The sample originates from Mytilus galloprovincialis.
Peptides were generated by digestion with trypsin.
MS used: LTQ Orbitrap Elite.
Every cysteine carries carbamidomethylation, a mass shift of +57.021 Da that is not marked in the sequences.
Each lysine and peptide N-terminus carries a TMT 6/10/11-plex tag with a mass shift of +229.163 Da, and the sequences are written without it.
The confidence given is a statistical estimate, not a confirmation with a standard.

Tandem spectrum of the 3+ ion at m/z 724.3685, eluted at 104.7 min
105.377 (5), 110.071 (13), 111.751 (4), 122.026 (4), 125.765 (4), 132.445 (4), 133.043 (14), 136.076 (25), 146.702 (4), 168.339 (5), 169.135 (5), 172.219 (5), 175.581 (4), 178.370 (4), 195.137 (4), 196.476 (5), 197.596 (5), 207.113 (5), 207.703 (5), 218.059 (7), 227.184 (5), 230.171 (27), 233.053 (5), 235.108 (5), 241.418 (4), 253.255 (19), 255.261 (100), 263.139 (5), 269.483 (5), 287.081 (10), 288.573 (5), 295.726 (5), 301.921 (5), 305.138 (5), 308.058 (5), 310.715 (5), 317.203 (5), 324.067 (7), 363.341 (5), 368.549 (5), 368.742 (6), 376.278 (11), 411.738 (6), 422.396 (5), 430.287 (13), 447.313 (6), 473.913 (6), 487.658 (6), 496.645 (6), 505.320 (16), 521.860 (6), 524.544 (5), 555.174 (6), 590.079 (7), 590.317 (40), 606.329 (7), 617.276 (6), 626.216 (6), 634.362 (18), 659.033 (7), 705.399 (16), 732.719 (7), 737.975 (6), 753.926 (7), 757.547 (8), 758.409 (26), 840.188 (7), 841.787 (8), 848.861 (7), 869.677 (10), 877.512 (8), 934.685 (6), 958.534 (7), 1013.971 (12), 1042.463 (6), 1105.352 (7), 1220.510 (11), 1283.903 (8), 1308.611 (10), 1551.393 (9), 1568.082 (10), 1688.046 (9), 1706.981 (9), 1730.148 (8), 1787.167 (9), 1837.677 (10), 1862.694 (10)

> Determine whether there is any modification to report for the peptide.
No modification to report.

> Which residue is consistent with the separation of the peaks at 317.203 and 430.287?
Gap 113.084: leucine or isoleucine (L/I), residue mass 113.084.

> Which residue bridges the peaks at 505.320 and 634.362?
With a residue mass of 129.043, glutamate (E) matches the gap of 129.042.

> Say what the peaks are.
y1 at 376.278, y2 at 505.320, y3 at 634.362, y4 at 705.399, b1 at 317.203, b2 at 430.287, b3 at 590.317, b5 at 758.409, immonium C(cam) at 133.043, immonium Y at 136.076, cleaved tag at 230.171

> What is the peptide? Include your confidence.
SICPACGSAVYAAEEK, secure, 99%

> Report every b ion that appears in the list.
b1, b2, b3 and b5.